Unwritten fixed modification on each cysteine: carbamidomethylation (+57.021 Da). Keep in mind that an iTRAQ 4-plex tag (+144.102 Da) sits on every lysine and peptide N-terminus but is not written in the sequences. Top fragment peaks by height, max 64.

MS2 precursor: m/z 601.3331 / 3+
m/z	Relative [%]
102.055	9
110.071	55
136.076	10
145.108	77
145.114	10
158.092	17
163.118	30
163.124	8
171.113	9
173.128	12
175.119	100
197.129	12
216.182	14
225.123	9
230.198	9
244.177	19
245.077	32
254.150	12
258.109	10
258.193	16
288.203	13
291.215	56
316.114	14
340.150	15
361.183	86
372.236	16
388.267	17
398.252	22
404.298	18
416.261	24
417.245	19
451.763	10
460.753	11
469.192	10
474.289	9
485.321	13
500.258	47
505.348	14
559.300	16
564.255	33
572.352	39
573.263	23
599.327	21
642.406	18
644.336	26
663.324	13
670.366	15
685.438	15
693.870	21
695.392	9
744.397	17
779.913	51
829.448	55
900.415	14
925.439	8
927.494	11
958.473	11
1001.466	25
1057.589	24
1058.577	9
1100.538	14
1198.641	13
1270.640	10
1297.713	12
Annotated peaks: 175.119 -> y1; 361.183 -> y3; 145.108 -> whole tag; 779.913 -> y15(2+); 572.352 -> b5; 644.336 -> y12(2+); 1001.466 -> y9-NH3; 416.261 -> b3; 573.263 -> y5; 398.252 -> b3-H2O; 693.870 -> y13(2+); 244.177 -> b1; 158.092 -> y1-NH3; 388.267 -> a3; 744.397 -> y14(2+); 685.438 -> b6; 900.415 -> y8-NH3; 216.182 -> a1; 1100.538 -> y10-NH3; 1270.640 -> y12-NH3; 102.055 -> immonium E
Proposed sequence: VATVGLVTSTRPDGER
Confidence: secure
Formula: C73[13C]3H132N23[15N]O26 | Share of listed intensity explained: 46% | Bonds covered: 9 of 15 | Source protein: Plexin-B2 (Plxnb2, B2RXS4) | Location: 151-166 | Precursor neutral mass: 1800.977 Da

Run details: The sample was obtained from Mus musculus. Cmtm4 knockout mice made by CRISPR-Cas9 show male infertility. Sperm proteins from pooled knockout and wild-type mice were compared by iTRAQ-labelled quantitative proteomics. Sample details: material: sperm; itraq mix: Cmtm4 knockout and wild type. The proteins had been digested by trypsin. Instrument for these spectra: Q Exactive.